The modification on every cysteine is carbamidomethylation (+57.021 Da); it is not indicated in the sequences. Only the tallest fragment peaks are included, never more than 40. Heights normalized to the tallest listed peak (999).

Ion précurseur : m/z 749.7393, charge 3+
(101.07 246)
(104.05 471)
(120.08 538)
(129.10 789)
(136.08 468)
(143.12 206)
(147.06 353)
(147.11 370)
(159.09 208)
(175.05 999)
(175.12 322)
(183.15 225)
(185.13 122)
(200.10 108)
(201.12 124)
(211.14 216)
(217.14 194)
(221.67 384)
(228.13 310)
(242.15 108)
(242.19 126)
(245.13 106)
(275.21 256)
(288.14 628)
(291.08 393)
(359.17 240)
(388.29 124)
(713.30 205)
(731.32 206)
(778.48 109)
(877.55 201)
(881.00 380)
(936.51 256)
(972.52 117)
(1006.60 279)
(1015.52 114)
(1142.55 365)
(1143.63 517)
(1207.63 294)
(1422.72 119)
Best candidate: (carb)-MLAQPLKDSDVEVYNIIKK
Match probability: 0.99
Modified residues: carbamylation on the N-terminus
Precursor error: -0.9 ppm
Intensity explained: 65%
Bond coverage: 11 of 18
From protein: Serine hydroxymethyltransferase, cytosolic (SHMT1, P34896)
Taxon: Homo sapiens
Residues the ladder does not order: P5-D10, Y14-I16
Labelled peaks:
| m/z | ion |
|---|---|
| 147.11 | y1 |
| 275.21 | y2 |
| 388.29 | y3 |
| 778.48 | y6 |
| 877.55 | y7 |
| 1006.60 | y8 |
| 881.00 | y15(2+) |
| 175.05 | b1 |
| 288.14 | b2 |
| 359.17 | b3 |
| 1142.55 | b10 |
| 129.10 | y1-18 |
| 936.51 | y16-17(2+) |
| 147.06 | a1 |
| 183.15 | internal PL-28 |
| 185.13 | internal LA |
| 200.10 | internal AQ |
| 211.14 | internal PL |
| 228.13 | internal NI |
| 242.19 | internal LK |
| 101.07 | immonium Q |
| 104.05 | immonium M |
| 136.08 | immonium Y |

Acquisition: The specimen is from Homo sapiens. Sample details: material: liver tissue; method: LC-MS/MS, Q Exactive HF. The proteins had been digested by trypsin. Tandem mass spectra were obtained by HCD.